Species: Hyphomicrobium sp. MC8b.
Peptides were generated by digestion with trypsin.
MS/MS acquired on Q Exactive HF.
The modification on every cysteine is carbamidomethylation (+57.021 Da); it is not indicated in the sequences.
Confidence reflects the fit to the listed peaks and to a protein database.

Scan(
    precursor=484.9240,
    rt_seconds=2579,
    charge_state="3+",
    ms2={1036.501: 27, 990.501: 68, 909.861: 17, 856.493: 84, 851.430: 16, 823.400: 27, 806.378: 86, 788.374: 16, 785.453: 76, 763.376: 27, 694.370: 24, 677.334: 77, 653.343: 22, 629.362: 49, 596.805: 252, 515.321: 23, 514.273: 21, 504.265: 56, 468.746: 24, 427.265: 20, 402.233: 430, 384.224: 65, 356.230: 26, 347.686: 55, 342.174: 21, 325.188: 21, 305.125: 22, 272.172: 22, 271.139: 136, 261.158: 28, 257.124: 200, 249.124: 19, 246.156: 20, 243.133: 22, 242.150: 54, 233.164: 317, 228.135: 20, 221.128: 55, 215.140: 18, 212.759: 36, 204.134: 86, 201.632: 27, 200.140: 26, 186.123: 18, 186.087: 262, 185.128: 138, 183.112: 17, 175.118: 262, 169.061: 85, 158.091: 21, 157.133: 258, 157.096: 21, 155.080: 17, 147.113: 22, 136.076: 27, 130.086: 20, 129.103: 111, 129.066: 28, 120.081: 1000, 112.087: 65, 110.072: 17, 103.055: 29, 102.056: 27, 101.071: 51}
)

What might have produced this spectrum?
FIGQAIEYEARR (0.99)

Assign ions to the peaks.
m/z 101.071: immonium Q
m/z 102.056: immonium E
m/z 112.087: immonium R-NH3
m/z 120.081: immonium F
m/z 136.076: immonium Y
m/z 158.091: y1-NH3
m/z 175.118: y1
m/z 186.087: int. GQ
m/z 201.632: y3^2
m/z 215.140: int. IE-CO
m/z 233.164: a2
m/z 243.133: int. IE
m/z 257.124: int. GQA
m/z 261.158: b2
m/z 347.686: y5^2
m/z 468.746: y7^2
m/z 504.265: y8^2
m/z 514.273: y4-NH3
m/z 596.805: y10^2
m/z 653.343: y11^2
m/z 677.334: y5-NH3
m/z 694.370: y5
m/z 806.378: y6-NH3
m/z 823.400: y6
m/z 990.501: y8-NH3
Probably co-isolated: IAGVNIPTGK/2 at m/z 485.29, with y1 147.113, b2 185.128, y2 204.134, b3 242.150, y4 402.233, y6 629.362, y8 785.453